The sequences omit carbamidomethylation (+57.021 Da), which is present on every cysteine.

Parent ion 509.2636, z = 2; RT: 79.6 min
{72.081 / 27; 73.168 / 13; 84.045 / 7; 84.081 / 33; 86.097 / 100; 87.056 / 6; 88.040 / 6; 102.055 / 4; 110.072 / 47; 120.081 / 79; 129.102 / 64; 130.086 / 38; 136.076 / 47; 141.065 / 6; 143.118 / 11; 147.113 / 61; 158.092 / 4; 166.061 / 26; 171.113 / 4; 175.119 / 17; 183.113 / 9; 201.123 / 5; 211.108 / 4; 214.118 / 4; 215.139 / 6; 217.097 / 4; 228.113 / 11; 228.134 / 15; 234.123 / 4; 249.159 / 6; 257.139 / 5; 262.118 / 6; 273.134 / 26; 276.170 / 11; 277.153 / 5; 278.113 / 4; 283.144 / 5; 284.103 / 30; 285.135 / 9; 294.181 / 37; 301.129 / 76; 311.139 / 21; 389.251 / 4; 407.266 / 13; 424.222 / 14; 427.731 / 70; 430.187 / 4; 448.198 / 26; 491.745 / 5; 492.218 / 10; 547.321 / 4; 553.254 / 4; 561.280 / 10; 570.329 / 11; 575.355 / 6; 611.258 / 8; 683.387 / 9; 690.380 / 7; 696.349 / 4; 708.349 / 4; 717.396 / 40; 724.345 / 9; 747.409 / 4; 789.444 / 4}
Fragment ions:
mz,ion
147.113,y1
294.181,y2
407.266,y3
570.329,y4
717.396,y5
427.731,y6++
301.129,b2
448.198,b3
611.258,b4
724.345,b5
129.102,y1-H2O
130.086,y1-NH3
276.170,y2-H2O
277.153,y2-NH3
430.187,b3-H2O
273.134,a2
696.349,a5
257.139,internal HF-CO
283.144,internal FY-CO
285.135,internal HF
311.139,internal FY
424.222,internal FYL
561.280,internal HFYL
84.081,immonium K-NH3
86.097,immonium L/I
110.072,immonium H
120.081,immonium F
136.076,immonium Y
Ranking:
1. YHFYLFK - 0.99
Molecular formula: C54H68N10O10 | Error: +0.6 ppm | Share of listed intensity explained: 74% | Cleavages seen: 6 of 6 | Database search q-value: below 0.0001 | Observed mass: 1016.513 Da | Stretches of unproven order: none

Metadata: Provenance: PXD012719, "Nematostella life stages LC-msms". This sample is of Nematostella vectensis origin. Proteolysis: trypsin. Acquired on Q Exactive with HCD.